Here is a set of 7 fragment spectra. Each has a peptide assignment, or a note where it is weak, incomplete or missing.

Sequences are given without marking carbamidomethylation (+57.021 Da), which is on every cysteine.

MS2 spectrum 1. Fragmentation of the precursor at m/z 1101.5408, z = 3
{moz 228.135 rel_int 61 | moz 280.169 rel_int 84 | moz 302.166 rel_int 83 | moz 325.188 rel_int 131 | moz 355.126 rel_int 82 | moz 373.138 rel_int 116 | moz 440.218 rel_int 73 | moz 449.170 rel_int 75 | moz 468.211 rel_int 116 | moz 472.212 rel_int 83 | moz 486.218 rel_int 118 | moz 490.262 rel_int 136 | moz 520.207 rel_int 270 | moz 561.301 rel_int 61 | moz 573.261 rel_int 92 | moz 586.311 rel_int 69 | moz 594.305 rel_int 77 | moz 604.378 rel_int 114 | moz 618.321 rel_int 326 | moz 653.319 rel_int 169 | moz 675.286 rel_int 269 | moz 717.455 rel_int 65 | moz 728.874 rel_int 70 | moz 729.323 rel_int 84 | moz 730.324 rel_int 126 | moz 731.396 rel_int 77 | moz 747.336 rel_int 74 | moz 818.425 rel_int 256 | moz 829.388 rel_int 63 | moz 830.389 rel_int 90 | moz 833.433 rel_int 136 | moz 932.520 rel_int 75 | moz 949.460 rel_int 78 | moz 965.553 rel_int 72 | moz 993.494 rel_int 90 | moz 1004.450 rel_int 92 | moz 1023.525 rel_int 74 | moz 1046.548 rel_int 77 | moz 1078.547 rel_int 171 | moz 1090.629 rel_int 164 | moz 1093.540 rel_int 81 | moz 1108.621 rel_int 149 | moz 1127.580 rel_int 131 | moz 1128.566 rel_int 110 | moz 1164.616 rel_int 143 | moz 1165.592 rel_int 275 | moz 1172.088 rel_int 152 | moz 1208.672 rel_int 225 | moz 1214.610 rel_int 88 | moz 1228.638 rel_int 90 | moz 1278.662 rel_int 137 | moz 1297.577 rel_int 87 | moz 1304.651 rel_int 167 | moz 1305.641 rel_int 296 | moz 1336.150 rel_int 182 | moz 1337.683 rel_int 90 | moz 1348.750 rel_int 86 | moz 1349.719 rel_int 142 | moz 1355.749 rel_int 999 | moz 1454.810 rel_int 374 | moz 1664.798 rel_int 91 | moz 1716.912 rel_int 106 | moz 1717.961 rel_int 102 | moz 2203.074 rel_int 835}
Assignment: ISDGDSSQN(deam)VFFSPLSISAALSM(ox)LSLGAAGNTK
Confidence: 0.40
Also possible: ISDGDSSQNVFFSPLSISAALSM(ox)LSLGAAGNTK as its M+1 isotope (prob. 0.35); ISDGDSSQ(deam)NVFFSPLSISAALSM(ox)LSLGAAGNTK (prob. 0.10)
Deamidation and a 13C precursor both add about 1 Da.
Source protein: Serpin B6 (serpinb1l3, Q7T309)
Neutral mass: 3301.601 Da
Explained peaks for the first candidate: 490.262 is y5 | 561.301 is y6 | 618.321 is y7 | 731.396 is y8 | 818.425 is y9 | 1078.547 is y11 | 1165.592 is y12 | 1278.662 is y13 | 1349.719 is y14

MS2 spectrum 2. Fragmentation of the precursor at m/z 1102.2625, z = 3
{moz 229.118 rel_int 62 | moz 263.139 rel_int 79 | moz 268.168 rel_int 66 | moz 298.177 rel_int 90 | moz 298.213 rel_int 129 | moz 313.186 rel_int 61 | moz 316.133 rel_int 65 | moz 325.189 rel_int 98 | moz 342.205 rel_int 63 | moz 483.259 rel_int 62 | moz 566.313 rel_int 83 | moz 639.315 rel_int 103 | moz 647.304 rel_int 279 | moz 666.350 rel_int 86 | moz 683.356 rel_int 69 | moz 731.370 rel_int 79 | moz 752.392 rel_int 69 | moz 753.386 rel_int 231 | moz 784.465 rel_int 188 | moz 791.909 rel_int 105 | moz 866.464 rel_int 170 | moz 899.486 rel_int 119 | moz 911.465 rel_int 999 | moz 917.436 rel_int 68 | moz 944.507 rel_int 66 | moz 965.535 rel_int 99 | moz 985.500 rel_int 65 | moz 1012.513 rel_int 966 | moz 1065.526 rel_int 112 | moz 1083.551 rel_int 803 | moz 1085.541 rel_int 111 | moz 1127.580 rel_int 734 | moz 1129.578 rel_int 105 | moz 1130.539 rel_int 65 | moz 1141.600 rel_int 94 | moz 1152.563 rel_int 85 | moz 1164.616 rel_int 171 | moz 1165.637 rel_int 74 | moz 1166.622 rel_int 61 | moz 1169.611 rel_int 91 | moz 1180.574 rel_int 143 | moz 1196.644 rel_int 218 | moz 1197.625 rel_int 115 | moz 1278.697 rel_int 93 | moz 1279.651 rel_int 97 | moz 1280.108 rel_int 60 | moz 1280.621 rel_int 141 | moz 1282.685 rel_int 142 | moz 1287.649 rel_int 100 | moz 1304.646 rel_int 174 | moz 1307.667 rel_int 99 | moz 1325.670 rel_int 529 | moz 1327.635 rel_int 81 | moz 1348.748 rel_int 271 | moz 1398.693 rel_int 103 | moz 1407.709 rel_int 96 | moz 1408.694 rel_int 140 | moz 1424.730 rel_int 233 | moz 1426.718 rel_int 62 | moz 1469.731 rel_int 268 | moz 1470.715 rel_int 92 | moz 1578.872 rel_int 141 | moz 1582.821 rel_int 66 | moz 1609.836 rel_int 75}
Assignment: VVVPLGYTDPQLGQDIALVELATPFVYTER as its M+1 isotope
Confidence: 0.90
Elemental formula: C153H239N35O46
Cleavages seen: 12 of 29
Source protein: Uncharacterized protein LOC436869 precursor (fd15b06, Q6DHH4)
Neutral mass: 3303.766 Da (M+1 peak)
Explained peaks: 229.118 is int DI | 263.139 is int VY | 268.168 is int PLG | 298.213 is b3 | 342.205 is int LVE | 647.304 is int PLGYTD | 911.465 is y7 | 944.507 is b9 | 1012.513 is y8 | 1065.526 is y9-H2O | 1083.551 is y9 | 1169.611 is b11 | 1196.644 is y10 | 1279.651 is y23-H2O++ | 1282.685 is b12 | 1307.667 is y11-H2O | 1325.670 is y11 | 1398.693 is y25++ | 1407.709 is y12-NH3 | 1424.730 is y12 | 1582.821 is b15

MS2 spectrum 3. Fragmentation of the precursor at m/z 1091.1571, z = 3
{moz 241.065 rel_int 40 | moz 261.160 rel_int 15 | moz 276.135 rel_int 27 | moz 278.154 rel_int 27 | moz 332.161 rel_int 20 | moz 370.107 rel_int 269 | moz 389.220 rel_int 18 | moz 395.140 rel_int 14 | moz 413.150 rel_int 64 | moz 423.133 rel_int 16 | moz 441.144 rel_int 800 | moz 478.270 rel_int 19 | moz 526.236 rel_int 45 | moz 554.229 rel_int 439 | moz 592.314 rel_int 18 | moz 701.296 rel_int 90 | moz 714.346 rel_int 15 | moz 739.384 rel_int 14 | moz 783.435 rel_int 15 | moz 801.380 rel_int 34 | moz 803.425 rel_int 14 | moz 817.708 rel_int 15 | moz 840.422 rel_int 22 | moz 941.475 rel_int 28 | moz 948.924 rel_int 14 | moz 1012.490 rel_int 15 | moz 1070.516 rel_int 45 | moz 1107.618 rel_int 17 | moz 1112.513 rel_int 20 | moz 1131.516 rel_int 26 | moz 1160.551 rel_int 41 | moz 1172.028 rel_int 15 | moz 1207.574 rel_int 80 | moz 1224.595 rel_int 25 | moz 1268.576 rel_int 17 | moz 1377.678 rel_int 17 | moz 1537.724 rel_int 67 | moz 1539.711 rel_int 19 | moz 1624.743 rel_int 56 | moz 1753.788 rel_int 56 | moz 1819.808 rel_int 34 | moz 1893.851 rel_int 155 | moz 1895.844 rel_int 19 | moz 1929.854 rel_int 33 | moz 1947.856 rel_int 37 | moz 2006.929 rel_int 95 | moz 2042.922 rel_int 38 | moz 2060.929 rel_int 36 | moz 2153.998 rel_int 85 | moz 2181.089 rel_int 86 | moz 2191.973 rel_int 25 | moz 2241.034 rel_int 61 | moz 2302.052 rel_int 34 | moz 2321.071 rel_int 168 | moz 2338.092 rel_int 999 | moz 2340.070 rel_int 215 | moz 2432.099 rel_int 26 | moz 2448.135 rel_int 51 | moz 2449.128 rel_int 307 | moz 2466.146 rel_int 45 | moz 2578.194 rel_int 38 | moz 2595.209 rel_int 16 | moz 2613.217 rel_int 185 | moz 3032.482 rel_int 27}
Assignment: EGEQIAQNGLPSDQDSPRDGVDGEMNGVAER as its M+1 isotope
Confidence: 0.25
Also possible: AEVEEMDFAGWLCKTMGLNQPSTPTQTTE (prob. 0.15); EGEQIAQN(deam)GLPSDQDSPRDGVDGEMNGVAER (prob. 0.05)
Neutral mass: 3270.449 Da (M+1 peak)
Explained peaks for the first candidate: 801.380 is y15++ | 1207.574 is b12-NH3 | 1224.595 is b12

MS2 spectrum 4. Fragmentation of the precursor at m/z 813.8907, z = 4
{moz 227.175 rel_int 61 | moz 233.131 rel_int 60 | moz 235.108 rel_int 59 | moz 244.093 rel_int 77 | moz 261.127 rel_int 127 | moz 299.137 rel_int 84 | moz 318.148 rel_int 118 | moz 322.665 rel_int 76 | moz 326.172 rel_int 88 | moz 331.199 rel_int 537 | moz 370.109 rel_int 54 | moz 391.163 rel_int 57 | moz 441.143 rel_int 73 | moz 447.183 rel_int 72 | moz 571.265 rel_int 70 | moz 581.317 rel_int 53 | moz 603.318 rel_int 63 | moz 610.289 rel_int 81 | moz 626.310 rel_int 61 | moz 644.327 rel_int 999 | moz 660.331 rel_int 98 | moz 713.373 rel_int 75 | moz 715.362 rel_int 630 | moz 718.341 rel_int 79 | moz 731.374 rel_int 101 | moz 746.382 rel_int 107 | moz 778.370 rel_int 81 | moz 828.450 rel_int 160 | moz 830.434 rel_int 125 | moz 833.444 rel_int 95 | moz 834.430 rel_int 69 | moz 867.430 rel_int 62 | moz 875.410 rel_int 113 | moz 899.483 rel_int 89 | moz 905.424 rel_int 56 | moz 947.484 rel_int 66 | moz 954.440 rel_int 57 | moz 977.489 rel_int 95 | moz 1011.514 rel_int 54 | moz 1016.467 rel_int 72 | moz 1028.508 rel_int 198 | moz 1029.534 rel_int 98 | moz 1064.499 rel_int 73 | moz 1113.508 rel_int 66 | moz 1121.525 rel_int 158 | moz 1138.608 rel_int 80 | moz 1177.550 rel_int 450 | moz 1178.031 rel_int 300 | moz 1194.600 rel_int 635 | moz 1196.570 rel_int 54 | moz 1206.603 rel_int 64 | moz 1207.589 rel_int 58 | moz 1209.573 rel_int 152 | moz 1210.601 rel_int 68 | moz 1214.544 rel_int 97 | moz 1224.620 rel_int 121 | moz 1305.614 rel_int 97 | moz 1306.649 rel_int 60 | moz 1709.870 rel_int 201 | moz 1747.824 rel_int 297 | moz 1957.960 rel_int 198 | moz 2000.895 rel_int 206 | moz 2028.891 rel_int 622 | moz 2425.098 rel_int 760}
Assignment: GPYEVELTYDGAPIPGSPFPIEAIAPTDPSK plus an aluminium ion in place of three protons (+23.958 Da), site not determined
Confidence: 0.40
Neutral mass: 3251.534 Da
Explained peaks: 244.093 is int DGA | 318.148 is b3 | 322.665 is y6++ | 331.199 is y3 | 447.183 is b4 | 626.310 is y6-H2O | 644.327 is y6 | 715.362 is y7 | 828.450 is y8 | 899.483 is y9 | 1747.824 is y17 | 1957.960 is y19 | 2425.098 is b23

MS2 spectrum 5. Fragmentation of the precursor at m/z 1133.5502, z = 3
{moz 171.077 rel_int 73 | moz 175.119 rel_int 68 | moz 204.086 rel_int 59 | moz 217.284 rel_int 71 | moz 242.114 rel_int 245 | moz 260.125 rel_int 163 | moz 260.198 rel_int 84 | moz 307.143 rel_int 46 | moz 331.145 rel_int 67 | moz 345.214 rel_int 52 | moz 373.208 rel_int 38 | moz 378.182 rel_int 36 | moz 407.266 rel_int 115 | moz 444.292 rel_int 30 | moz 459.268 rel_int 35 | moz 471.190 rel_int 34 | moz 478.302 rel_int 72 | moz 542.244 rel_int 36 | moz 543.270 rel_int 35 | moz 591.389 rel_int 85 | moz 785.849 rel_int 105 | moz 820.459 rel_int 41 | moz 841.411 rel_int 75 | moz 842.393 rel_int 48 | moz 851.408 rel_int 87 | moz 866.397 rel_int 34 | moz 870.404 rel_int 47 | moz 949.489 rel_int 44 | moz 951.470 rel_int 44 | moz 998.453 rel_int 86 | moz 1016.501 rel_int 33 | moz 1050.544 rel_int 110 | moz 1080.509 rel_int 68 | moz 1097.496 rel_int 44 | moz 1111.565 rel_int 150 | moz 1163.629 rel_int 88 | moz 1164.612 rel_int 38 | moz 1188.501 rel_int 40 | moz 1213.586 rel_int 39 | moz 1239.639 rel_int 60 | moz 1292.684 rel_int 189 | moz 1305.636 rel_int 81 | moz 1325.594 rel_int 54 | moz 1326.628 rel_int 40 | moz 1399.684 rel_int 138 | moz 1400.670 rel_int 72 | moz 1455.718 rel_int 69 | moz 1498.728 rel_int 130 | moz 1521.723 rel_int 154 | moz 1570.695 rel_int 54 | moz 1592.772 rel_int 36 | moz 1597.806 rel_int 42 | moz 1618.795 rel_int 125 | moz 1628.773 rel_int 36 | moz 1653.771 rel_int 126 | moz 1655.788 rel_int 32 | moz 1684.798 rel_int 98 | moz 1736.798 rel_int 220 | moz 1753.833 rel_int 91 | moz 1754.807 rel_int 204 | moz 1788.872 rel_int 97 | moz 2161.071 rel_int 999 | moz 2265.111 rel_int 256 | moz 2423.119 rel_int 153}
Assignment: DGGKVQSHERFMAGSLAGATAQTAIYPM(ox)EVMK as its M+1 isotope
Confidence: 0.25
Also possible: DGGKVQSHERFMAGSLAGATAQTAIYPMEVM(ox)K as its M+1 isotope (prob. 0.15); DGGKVQ(deam)SHERFMAGSLAGATAQTAIYPM(ox)EVMK (prob. 0.10)
Neutral mass: 3397.629 Da (M+1 peak)
Explained peaks for the first candidate: 171.077 is b4-NH3++ | 785.849 is b15-NH3++ | 842.393 is b16-NH3++ | 949.489 is y18++ | 1080.509 is y9-NH3 | 1326.628 is y11 | 1498.728 is y13 | 1570.695 is b15-NH3 | 1753.833 is b17-H2O | 1754.807 is b17-NH3

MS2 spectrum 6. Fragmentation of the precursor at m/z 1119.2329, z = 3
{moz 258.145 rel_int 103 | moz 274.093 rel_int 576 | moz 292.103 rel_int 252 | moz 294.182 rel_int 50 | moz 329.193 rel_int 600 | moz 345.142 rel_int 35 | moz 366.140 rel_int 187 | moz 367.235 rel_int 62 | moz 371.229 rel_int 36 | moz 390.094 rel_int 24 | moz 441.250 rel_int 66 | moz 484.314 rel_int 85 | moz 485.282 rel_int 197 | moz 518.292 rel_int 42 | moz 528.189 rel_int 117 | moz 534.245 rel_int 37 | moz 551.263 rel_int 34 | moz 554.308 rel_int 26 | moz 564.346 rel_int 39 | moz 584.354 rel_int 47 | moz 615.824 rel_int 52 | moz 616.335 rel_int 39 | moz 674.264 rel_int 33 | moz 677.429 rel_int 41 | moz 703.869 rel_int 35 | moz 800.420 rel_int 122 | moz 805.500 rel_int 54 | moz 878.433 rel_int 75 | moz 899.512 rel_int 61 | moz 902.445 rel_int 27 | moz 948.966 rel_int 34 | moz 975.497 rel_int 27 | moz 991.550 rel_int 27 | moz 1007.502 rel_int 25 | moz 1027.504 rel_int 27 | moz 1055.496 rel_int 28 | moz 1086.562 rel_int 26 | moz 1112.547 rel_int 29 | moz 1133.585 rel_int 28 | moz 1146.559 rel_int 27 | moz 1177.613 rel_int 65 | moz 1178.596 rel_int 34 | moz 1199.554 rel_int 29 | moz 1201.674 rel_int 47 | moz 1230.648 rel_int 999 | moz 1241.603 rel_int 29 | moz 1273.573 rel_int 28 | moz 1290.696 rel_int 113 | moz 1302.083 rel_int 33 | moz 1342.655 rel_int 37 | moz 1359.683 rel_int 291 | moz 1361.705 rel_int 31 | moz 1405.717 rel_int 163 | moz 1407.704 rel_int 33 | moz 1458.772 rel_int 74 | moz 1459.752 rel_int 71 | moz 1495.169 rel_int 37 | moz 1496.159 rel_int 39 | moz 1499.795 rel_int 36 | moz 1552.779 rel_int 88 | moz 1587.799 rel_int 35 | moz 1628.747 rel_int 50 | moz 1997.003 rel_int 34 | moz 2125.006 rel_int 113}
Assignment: VLHTLLGAGEDALDFSQEVEPSFVSEVGVPGR as its M+1 isotope
Confidence: 0.99
Elemental formula: C149H232N38O50
Cleavages seen: 18 of 31
Neutral mass: 3354.677 Da (M+1 peak)
Explained peaks: 329.193 is y3 | 441.250 is y9-H2O++ | 485.282 is y5 | 564.346 is b5 | 584.354 is y6 | 615.824 is y12++ | 677.429 is b6 | 800.420 is y8 | 805.500 is b8 | 899.512 is y9 | 948.966 is b18++ | 975.497 is y18++ | 991.550 is b10 | 1133.585 is y11 | 1146.559 is b22-NH3++ | 1177.613 is b12 | 1230.648 is y12 | 1290.696 is b13 | 1302.083 is y25-H2O++ | 1342.655 is y13-NH3 | 1359.683 is y13 | 1405.717 is b14 | 1458.772 is y14 | 1552.779 is b15 | 1587.799 is y15 | 2125.006 is b20

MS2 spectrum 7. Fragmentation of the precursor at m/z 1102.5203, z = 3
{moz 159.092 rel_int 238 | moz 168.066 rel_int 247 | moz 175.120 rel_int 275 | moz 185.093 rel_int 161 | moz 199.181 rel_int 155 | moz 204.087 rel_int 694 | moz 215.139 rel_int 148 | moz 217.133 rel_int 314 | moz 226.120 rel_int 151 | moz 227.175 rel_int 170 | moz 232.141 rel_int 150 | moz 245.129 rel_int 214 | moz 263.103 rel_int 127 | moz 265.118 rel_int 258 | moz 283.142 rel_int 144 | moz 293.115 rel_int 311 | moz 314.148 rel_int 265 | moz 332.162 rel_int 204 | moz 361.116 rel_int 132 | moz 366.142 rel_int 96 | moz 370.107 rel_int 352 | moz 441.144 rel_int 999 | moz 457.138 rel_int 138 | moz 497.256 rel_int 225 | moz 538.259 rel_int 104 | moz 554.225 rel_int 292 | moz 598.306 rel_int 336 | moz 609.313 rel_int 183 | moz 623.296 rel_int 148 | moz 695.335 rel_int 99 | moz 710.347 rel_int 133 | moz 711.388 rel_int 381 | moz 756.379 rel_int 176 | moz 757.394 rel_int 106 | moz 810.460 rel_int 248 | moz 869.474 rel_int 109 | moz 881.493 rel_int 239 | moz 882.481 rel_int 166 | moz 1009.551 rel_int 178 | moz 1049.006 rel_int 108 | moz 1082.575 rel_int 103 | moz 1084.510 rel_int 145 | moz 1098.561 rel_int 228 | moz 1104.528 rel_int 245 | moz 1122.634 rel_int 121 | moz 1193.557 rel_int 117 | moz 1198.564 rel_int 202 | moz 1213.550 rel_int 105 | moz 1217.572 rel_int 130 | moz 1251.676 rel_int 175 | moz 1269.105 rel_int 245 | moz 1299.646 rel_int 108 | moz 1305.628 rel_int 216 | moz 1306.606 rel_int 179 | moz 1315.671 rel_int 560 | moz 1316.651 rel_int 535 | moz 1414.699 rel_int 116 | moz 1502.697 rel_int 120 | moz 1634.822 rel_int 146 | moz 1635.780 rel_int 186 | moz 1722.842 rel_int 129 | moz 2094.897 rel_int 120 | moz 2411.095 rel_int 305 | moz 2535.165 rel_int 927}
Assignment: YEPFSFPDDLGSN(deam)NSGYYELQAVLTHQGR
Confidence: 0.55
Also possible: YEPFSFPDDLGSNN(deam)SGYYELQAVLTHQGR (prob. 0.30); YEPFSFPDDLGSNNSGYYELQAVLTHQGR as its M+1 isotope (prob. 0.05)
Deamidation and a 13C precursor both add about 1 Da.
Source protein: Ubiquitin carboxyl-terminal hydrolase (usp14, Q803B3)
Neutral mass: 3304.539 Da
Explained peaks for the first candidate: 175.120 is y1 | 232.141 is y2 | 265.118 is a2 | 293.115 is b2 | 314.148 is int PFS-H2O | 332.162 is int PFS | 497.256 is y4 | 598.306 is y5 | 711.388 is y6 | 810.460 is y7 | 881.493 is y8 | 1009.551 is y9 | 1104.528 is y20++ | 1122.634 is y10 | 1251.676 is y11 | 1634.822 is y14 | 2535.165 is y23

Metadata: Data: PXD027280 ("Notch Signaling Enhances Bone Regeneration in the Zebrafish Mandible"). Derived from Danio rerio. Homogenized mandible tissue protein (200 µg) digested by FASP with LysC and trypsin, C18 desalted; nanoUPLC 180 min reversed-phase gradient on Q Exactive HF, positive ESI, Top15 data-dependent HCD. The enzyme used for digestion was trypsin. Mass spectrometer used: Q Exactive HF. Note that fragments of known charge are reported as if singly charged.